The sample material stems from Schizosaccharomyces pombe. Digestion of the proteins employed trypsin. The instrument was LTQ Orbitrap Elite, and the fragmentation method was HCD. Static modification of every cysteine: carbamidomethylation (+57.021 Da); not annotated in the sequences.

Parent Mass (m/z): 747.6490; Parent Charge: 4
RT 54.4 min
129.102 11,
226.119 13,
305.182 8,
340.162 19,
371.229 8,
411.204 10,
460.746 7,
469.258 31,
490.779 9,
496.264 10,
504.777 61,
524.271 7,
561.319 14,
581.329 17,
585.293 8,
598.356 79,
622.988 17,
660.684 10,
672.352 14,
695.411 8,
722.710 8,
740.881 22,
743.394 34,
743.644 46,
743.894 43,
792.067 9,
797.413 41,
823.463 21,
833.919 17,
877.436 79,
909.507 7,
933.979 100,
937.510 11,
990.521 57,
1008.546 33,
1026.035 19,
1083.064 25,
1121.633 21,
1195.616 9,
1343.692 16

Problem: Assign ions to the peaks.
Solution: 305.18 is y(3) +TGK, 581.33 is y(5) +YI, 909.51 is y(8) +NTL, 490.78 is y(9) 2+ +A, 1343.69 is y(12) +PEH, 672.35 is y(12) 2+, 740.88 is y(13) 2+ +H, 833.92 is y(14) 2+ +W, 877.44 is y(15) 2+ +S, 585.29 is y(15) 3+, 933.98 is y(16) 2+ +I, 622.99 is y(16) 3+, 990.52 is y(17) 2+ +L, 660.68 is y(17) 3+, 1026.04 is y(18) 2+ +A, 1083.06 is y(19) 2+ +N, 1195.62 is y(21) 2+ +PQ, 797.41 is y(21) 3+, 371.23 is b(3) +KEI, 598.36 is b(5) +NI, 695.41 is b(6) +P, 823.46 is b(7) +Q, 937.51 is b(8) +N, 469.26 is b(8) 2+, 1008.55 is b(9) +A, 504.78 is b(9) 2+, 1121.63 is b(10) +L, 561.32 is b(10) 2+, 129.10 is y(1)-H2O, 460.75 is b(8)-NH3 2+, 496.26 is b(9)-NH3 2+, 743.39 is prec-NH3 4+, 226.12 is internal PQ, 340.16 is internal PQN, 743.64 is prec-NH3 4+ isotope, 743.89 is prec-NH3 4+ 2nd isotope

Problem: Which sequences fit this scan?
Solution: KEINIPQNALISWHPEHANTLYITGK
How sure: 99%

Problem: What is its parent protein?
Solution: Elongator complex protein 1 (elp1, O59704), residues 338 to 363.